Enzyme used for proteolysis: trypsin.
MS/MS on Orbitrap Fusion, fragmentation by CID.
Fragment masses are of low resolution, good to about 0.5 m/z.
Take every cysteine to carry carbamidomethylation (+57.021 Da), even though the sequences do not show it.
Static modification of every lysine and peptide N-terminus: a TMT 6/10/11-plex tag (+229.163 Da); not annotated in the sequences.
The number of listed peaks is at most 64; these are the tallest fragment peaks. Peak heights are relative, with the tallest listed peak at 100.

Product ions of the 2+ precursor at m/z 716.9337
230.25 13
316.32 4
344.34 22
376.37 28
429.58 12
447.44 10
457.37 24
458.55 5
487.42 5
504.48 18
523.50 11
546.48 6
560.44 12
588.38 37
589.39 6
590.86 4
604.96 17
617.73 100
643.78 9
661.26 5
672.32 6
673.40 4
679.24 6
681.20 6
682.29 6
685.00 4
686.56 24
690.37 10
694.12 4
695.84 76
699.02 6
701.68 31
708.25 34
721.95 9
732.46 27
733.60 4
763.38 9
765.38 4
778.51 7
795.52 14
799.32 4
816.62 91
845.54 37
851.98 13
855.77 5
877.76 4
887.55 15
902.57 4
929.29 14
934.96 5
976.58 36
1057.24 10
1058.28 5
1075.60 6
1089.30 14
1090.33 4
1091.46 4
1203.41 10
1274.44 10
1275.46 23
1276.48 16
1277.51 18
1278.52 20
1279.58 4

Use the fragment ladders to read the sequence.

The precursor sits at m/z 716.9337 with charge 2+, so the neutral mass is 1431.853 Da.

From a start of water plus a proton (19.018), the y ions read from the C-terminal end:
y1 376.37: +357.35 = K(+229.16)
y2 504.48: +128.11 = Q
y3 617.73: +113.25 = L/I
y4 732.46: +114.73 = D
y5 845.54: +113.08 = L/I
y6 976.58: +131.04 = M
From the final y ion to the whole peptide (MH+): 456.28 = a mass that would fit A + R, or L/I + N, or Q + V, after taking off the terminal +229.16

In the b series, reading runs from the N-terminus and begins at a proton (1.007):
b1 344.34: +343.33 = N with the terminal +229.16
b2 457.37: +113.03 = L/I
b3 588.38: +131.01 = M
b4 701.68: +113.30 = L/I
b5 816.62: +114.94 = D
MH+ - H2O - last b ion: 598.23 = a gap, not read here

So the match is NLMIDIQK, and its mass works out to 1431.853 Da. The steps do not tell L from I, so the letters chosen there are not shown by the ladders.

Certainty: 99%
Explained peaks: a(1) (316.32); b(1) (344.34); y(1) (376.37); b(2) (457.37); b(2) 13C (458.55); y(2)-17 (487.42); y(2) (504.48); a(3) (560.44); b(3) (588.38); b(3) 13C (589.39); y(3) (617.73); b(4) (701.68); p-18(2+) (708.25); y(4) (732.46); y(4) 13C (733.60); b(5) (816.62); y(5) (845.54); y(6) (976.58)